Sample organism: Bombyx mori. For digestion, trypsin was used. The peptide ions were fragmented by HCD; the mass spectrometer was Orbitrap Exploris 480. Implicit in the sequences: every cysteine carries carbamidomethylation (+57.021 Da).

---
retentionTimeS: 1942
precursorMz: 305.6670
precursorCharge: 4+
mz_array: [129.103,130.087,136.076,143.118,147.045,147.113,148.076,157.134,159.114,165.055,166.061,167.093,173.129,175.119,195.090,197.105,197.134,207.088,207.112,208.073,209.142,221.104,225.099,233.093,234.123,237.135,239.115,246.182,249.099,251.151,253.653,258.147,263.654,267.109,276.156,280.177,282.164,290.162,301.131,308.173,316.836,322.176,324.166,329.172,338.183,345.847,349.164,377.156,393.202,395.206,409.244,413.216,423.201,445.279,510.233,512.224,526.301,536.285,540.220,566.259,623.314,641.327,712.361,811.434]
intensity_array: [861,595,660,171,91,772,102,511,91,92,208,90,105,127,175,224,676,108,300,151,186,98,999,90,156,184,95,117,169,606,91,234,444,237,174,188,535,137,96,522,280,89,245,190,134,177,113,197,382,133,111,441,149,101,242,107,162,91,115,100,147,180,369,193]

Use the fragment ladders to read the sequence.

Neutral precursor mass: 1218.639 Da, from m/z 305.6670 at charge 4+.

y ladder, read from the C-terminal end, beginning with water plus a proton (19.018):
y1 147.113: +128.095 = K
y2 276.156: +129.043 = E
y3 413.216: +137.060 = H
y4 526.301: +113.085 = L/I
y5 641.327: +115.026 = D
y6 712.361: +71.034 = A
y7 811.434: +99.073 = V
Gap between the last y ion and the whole peptide (MH+): 408.21 = an unresolved gap

Sequence with mass gaps: [408.21 Da]VADLHEK. I and L are not distinguished.

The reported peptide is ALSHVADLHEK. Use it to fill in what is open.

408.21: ALSH, 408.212 by calculation
Peptide mass: 1218.636 Da (calculated).

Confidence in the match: firm, 99%
Identified fragments:
147.113	y1
276.156	y2
413.216	y3
207.112	y3(2+)
526.301	y4
263.654	y4(2+)
641.327	y5
712.361	y6
811.434	y7
316.836	y8(3+)
345.847	y9(3+)
129.103	y1-H2O
130.087	y1-NH3
258.147	y2-H2O
395.206	y3-H2O
623.314	y5-H2O
157.134	a2
308.173	int. HVA
324.166	int. SHV
338.183	int. LSH
423.201	int. HVAD